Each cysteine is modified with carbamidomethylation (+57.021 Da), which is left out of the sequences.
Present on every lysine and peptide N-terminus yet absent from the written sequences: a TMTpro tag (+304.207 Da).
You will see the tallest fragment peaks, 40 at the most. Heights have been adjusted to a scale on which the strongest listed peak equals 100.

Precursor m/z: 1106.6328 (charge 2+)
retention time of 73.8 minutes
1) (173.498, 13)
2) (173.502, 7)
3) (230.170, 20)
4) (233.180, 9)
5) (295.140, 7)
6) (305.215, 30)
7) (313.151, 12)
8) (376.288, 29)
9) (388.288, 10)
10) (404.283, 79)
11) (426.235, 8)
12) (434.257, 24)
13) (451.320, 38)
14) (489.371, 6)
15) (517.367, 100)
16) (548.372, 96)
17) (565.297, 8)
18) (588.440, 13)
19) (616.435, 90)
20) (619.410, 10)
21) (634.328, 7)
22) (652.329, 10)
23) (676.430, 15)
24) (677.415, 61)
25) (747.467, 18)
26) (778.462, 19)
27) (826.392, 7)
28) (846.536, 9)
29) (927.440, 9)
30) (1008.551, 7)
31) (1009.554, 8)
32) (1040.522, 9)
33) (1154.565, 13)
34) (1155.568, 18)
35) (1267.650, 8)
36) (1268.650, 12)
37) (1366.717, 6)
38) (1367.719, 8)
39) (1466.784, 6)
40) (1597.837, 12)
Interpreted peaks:
ion	m/z
y1	451.320
y2	548.372
y3	619.410
y4	676.430
y5	747.467
y6	846.536
b1	434.257
b2	565.297
b3	652.329
b5	826.392
b6	927.440
b7	1040.522
b8	1154.565
b9	1267.650
b10	1366.717
cleaved tag	305.215
b8 iso1	1155.568
b9 iso1	1268.650
b10 iso1	1367.719
ID: EMSSSTLNLVVAGAPK - confident, 99%
Elemental formula: C84[13C]14H168N20[15N]4O30S; Calculated mass: 2211.2430 Da; Precursor error: +3.6 ppm; Cleavages seen: 14 of 15; Protein: Polyribonucleotide nucleotidyltransferase 1, mitochondrial (Pnpt1, G3V6G7); Residues: 208-223

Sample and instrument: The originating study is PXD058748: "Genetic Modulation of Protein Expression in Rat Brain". Organism of origin: Rattus norvegicus. Whole brain lysed in urea, Lys-C and trypsin digestion, 11-plex or 16-plex TMT labelling, offline basic reversed-phase fractionation, acidic LC-MS/MS on Orbitrap Fusion. Recorded for this sample: material: whole brain. Digestion protease: trypsin. How were the spectra acquired? On Orbitrap Fusion, using HCD.